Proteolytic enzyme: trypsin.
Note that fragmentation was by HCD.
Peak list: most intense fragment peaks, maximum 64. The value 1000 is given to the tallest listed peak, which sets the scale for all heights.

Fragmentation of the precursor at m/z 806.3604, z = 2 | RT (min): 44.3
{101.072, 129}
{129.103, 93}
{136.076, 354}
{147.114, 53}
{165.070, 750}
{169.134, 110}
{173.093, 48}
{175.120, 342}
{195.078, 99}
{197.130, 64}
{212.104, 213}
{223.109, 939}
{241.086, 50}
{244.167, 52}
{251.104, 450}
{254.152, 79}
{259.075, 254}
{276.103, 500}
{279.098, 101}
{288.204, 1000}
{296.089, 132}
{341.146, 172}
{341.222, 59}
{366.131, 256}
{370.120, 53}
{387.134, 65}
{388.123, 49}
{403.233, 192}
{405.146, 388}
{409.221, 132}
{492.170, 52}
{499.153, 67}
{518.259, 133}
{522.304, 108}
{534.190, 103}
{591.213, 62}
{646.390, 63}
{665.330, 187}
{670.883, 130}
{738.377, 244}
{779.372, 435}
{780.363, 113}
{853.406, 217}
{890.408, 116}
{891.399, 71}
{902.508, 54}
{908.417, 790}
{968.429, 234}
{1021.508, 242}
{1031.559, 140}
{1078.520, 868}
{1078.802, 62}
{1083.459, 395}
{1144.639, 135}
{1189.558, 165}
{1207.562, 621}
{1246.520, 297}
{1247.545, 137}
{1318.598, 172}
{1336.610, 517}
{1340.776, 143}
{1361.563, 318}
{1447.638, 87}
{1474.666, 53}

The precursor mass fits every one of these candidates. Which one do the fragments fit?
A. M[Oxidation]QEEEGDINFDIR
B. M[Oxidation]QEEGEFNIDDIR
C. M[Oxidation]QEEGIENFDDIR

The answer is M[Oxidation]QEEGIENFDDIR, option C. b and y ions with a match: 9 for A, 12 for B and 15 for C.

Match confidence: good, 90%
Peaks accounted for: 288.20 (y2) | 1078.52 (y9) | 908.42 (y7) | 1207.56 (y10) | 1336.61 (y11) | 276.10 (b2) | 779.37 (y6) | 405.15 (b3) | 175.12 (y1) | 259.08 (b2-NH3) | 1021.51 (y8) | 212.10 (b2-CH4SO) | 403.23 (y3) | 665.33 (y5) | 341.15 (b3-CH4SO) | 1318.60 (y11-H2O) | 1189.56 (y10-H2O) | 518.26 (y4) | 101.07 (immonium Q) | 890.41 (y7-H2O) | 534.19 (b4) | 1447.64 (y12-NH3) | 387.13 (b3-H2O) | 591.21 (b5) | 388.12 (b3-NH3)
Looks chimeric with: SYDYDDDSEISFR (2+, m/z 806.33): 251.10 (b2) | 366.13 (b3) | 409.22 (y3) | 522.30 (y4) | 738.38 (y6) | 853.41 (y7) | 1083.46 (y9) | 1361.56 (y11)